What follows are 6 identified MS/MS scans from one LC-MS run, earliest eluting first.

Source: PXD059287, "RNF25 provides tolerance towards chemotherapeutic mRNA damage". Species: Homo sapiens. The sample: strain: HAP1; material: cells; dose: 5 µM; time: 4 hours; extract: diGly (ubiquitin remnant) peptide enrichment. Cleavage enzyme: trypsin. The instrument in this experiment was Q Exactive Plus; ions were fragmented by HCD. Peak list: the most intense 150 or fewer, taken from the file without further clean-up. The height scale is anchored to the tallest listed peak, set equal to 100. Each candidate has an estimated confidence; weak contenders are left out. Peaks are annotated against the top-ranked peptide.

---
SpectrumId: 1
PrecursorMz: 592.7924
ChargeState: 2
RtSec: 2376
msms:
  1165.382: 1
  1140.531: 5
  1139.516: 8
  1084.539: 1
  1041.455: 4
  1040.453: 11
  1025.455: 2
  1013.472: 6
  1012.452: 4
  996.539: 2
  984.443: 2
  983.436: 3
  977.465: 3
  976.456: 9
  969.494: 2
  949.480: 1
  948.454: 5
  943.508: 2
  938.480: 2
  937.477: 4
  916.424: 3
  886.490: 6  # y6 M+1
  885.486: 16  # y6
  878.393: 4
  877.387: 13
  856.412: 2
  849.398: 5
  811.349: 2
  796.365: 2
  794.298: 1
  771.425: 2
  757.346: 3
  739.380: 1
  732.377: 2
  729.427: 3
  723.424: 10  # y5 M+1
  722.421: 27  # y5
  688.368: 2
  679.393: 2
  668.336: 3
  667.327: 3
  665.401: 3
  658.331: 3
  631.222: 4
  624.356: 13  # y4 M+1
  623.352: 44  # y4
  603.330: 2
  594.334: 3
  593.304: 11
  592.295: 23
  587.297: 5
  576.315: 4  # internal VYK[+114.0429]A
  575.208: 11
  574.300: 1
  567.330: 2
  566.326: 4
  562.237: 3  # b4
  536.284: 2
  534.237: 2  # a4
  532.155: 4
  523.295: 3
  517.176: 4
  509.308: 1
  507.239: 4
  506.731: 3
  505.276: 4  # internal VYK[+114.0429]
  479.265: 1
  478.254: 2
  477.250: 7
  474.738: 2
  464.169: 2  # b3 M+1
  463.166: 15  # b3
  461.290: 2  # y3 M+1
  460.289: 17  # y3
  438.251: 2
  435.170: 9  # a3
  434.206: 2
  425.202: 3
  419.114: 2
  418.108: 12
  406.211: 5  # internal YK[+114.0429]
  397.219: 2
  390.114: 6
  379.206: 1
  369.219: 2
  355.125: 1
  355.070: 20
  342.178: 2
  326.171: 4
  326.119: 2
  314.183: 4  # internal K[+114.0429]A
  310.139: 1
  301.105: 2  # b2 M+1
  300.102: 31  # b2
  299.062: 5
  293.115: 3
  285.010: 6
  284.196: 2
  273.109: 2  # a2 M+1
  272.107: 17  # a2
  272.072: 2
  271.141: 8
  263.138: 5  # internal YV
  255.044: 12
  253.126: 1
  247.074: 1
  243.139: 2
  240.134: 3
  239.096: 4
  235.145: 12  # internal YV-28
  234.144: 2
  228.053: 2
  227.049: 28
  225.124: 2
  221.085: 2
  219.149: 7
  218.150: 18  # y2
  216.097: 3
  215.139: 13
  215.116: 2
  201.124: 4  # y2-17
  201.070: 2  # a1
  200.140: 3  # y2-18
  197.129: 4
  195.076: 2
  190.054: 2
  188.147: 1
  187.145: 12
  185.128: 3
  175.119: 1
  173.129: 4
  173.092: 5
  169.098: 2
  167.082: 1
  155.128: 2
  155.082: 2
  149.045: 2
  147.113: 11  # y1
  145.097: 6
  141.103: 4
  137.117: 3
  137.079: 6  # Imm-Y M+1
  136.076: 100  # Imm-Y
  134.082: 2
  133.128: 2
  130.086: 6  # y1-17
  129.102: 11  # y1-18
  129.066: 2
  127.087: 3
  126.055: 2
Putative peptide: C[+125.0477]AYVYK[+114.0429]AK (0.90)
From protein: Large ribosomal subunit protein eL33 (RPL35A, P18077) | Taxon: Homo sapiens | Precursor neutral mass: 1183.570 Da

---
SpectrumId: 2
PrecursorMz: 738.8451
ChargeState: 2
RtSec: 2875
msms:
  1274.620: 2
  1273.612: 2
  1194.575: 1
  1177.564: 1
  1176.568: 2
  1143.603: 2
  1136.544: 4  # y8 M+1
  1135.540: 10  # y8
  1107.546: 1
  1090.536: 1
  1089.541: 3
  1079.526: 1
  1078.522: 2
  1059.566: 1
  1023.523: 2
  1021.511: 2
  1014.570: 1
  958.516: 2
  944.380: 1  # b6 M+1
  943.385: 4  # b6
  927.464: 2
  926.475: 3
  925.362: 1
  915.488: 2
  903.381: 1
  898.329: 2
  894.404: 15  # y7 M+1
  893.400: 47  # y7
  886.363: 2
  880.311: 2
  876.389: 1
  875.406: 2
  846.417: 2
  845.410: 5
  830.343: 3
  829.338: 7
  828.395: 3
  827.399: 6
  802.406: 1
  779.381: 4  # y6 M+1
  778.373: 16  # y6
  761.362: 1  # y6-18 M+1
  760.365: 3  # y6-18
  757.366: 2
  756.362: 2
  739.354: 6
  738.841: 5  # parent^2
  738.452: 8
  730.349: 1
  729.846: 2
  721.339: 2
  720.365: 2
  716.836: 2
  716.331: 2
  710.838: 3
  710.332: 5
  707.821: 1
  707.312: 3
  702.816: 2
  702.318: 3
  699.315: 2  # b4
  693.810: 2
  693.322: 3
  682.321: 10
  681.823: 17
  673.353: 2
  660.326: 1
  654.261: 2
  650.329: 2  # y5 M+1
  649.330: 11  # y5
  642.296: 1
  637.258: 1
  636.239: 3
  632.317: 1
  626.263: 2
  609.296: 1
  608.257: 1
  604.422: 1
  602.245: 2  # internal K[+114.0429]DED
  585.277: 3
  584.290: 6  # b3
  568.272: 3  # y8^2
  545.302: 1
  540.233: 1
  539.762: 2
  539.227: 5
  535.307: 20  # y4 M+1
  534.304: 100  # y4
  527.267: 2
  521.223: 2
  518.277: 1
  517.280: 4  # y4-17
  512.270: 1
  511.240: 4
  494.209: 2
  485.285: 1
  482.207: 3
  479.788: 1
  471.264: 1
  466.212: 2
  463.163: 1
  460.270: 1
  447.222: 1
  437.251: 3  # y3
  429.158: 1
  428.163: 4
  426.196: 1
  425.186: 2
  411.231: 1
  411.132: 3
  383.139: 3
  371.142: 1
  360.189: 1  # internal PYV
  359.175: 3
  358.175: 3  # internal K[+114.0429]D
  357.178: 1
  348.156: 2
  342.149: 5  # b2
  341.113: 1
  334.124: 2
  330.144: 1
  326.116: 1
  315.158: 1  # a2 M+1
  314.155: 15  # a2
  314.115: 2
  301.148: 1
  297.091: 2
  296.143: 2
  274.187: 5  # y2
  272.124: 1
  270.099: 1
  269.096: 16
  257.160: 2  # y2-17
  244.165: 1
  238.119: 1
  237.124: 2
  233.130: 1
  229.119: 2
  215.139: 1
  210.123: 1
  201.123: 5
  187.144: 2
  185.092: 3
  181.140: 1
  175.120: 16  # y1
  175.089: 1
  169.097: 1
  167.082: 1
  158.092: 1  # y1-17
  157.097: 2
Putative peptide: C[+125.0477]LK[+114.0429]DEDPYVR (0.90)
Precursor neutral mass: 1475.676 Da

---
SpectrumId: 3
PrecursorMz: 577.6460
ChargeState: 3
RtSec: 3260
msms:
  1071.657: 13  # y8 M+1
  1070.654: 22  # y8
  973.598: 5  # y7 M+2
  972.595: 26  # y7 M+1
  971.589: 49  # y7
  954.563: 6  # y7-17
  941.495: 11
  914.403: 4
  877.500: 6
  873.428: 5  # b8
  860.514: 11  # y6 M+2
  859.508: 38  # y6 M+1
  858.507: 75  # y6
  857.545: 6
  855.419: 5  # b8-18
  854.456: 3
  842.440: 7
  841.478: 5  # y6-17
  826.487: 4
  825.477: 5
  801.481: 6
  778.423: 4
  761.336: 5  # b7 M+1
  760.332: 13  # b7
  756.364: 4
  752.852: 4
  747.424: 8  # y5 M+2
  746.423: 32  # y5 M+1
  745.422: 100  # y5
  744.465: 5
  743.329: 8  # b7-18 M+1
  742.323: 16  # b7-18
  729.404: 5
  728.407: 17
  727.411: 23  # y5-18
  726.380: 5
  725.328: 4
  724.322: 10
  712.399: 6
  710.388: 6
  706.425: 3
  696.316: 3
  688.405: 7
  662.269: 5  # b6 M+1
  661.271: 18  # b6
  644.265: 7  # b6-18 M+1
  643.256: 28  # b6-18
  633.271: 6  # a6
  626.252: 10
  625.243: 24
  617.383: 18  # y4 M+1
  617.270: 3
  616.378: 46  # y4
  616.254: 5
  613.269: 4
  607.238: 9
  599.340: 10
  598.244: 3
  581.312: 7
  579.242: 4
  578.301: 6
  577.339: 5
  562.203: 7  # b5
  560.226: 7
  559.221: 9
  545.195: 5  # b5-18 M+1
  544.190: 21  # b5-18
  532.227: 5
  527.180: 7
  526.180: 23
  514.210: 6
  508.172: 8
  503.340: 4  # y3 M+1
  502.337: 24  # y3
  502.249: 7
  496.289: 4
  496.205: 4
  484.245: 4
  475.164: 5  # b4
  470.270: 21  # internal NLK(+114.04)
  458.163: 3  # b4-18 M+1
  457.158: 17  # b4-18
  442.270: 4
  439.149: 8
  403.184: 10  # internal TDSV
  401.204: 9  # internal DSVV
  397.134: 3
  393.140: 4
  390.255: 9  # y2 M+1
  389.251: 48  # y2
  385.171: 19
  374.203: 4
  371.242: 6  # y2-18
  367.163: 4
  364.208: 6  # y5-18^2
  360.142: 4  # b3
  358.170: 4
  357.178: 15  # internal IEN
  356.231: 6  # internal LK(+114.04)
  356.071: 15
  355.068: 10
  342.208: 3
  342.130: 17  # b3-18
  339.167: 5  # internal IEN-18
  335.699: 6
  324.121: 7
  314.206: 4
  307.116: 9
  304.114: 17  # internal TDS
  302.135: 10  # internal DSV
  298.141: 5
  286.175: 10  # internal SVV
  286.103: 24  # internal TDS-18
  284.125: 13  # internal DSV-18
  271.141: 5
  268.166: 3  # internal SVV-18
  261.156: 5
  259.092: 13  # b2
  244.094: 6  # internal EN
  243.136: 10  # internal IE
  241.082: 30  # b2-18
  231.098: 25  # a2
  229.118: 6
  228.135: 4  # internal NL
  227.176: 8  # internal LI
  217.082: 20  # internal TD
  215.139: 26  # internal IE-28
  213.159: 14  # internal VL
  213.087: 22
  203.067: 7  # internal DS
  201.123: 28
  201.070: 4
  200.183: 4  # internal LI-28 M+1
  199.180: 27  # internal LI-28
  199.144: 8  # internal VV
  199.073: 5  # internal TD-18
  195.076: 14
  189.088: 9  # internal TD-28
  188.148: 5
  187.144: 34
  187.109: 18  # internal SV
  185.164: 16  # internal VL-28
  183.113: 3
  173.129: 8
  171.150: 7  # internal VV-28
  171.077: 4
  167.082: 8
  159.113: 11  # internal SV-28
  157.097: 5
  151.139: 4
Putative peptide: EETDSVVLIENLK(+114.04)K (0.99)
Elemental formula: C74H127N19O28 | Bond coverage: 11 of 13 | From protein: Interleukin-13 receptor subunit alpha-1 (IL13RA1, P78552) | Taxon: Homo sapiens | Precursor neutral mass: 1729.916 Da

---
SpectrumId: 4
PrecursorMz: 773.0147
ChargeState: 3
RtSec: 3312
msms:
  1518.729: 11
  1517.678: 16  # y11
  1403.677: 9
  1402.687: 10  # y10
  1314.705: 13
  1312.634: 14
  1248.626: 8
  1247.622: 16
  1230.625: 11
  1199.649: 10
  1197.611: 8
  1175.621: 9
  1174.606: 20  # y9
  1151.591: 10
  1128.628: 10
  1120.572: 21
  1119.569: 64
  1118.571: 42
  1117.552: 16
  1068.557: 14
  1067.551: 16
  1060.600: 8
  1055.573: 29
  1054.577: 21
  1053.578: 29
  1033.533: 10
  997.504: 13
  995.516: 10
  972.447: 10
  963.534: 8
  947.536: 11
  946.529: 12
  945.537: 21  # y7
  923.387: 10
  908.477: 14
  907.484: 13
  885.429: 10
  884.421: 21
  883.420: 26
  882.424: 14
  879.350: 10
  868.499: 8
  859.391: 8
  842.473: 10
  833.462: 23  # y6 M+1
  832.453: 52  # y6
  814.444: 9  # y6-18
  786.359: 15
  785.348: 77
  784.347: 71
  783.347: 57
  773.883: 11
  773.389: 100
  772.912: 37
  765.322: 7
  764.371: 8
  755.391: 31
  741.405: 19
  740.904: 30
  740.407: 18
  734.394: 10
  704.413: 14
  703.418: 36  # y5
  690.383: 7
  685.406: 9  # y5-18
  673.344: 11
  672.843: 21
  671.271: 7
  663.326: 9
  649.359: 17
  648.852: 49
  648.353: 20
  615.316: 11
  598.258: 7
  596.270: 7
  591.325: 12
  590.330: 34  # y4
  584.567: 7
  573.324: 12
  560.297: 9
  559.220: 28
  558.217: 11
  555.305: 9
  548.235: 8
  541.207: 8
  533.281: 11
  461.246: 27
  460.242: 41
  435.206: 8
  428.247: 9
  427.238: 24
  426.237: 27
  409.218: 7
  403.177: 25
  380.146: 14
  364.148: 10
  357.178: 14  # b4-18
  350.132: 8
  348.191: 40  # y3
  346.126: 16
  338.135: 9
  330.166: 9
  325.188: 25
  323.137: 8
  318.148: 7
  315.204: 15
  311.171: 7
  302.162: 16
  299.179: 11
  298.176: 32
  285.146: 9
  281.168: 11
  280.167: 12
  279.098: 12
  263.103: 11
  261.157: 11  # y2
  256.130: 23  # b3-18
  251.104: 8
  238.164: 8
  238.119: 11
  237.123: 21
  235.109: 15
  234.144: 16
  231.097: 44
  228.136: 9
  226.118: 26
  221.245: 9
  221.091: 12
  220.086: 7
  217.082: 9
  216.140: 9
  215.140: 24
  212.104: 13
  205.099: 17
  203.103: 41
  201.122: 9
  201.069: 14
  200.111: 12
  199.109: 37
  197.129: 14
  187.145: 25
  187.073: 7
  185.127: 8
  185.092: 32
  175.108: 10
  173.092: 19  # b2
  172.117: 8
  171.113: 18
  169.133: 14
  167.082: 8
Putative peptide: ATTTYDFDC[+125.0477]DNLELK[+114.0429]SNK (0.90)
From protein: Mis18-binding protein 1 (MIS18BP1, Q6P0N0) | Taxon: Homo sapiens | Precursor neutral mass: 2316.022 Da

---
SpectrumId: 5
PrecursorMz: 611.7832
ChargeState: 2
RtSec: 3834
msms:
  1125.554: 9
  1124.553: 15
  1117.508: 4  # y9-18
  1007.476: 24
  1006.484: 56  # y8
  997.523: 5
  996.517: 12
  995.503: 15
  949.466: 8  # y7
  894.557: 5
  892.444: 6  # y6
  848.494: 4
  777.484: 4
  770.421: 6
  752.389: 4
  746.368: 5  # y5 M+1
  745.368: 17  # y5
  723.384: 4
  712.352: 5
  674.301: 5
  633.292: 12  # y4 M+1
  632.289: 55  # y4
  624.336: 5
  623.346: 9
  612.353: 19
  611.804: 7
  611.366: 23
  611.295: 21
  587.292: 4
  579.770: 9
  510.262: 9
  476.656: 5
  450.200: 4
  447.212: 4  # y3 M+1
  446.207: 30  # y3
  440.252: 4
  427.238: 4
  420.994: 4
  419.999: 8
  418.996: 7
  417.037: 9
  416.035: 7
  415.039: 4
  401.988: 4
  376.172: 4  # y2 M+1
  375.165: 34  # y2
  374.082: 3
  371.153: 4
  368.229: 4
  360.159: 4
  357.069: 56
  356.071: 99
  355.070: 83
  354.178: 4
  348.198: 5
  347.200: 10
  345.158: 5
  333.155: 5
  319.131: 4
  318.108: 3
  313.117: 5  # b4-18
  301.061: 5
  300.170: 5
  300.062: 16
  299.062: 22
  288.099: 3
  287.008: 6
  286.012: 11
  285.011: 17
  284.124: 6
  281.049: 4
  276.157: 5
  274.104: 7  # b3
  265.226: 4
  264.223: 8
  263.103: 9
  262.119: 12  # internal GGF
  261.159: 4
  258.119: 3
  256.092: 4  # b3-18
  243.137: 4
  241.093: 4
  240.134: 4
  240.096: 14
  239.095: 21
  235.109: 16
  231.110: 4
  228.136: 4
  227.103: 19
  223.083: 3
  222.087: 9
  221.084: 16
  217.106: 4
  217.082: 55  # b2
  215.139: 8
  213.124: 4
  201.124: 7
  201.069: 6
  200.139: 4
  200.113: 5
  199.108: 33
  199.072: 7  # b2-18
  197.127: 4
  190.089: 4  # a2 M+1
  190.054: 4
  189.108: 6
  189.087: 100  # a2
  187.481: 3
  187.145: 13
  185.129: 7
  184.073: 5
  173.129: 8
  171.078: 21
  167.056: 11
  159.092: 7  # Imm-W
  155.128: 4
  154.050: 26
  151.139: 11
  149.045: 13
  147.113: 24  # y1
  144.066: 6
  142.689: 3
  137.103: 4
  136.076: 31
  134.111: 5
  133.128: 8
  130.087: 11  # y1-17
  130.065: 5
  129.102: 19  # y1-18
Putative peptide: SEGGFIWAC[+125.0477]K (0.90)
From protein: Isocitrate dehydrogenase [NADP] cytoplasmic (IDH1, O75874) | Taxon: Homo sapiens | Precursor neutral mass: 1221.552 Da

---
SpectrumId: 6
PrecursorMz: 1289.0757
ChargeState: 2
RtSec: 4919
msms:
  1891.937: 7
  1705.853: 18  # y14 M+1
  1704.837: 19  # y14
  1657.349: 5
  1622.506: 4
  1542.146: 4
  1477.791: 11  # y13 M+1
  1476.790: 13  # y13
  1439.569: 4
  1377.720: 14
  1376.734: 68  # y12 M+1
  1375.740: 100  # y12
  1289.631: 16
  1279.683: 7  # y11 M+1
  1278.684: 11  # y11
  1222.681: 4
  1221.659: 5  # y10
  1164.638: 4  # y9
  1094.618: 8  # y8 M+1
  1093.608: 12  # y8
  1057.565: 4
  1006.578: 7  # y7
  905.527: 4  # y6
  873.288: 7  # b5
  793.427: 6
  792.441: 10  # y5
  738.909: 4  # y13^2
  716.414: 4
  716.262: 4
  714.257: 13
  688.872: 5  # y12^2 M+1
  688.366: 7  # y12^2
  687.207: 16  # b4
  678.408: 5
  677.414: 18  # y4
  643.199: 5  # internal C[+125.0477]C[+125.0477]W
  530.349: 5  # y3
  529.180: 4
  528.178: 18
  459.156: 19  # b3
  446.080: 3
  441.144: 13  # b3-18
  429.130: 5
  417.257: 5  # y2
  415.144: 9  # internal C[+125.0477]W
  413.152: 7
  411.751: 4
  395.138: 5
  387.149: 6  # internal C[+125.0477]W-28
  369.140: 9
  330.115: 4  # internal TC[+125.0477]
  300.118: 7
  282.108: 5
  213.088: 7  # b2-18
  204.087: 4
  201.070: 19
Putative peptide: [+42.0106]-STC[+125.0477]C[+125.0477]WC[+125.0477]TPGGASTIDFLK[+114.0429]R (0.90)
From protein: Probable helicase senataxin (SETX, Q7Z333) | Taxon: Homo sapiens | Precursor neutral mass: 2576.137 Da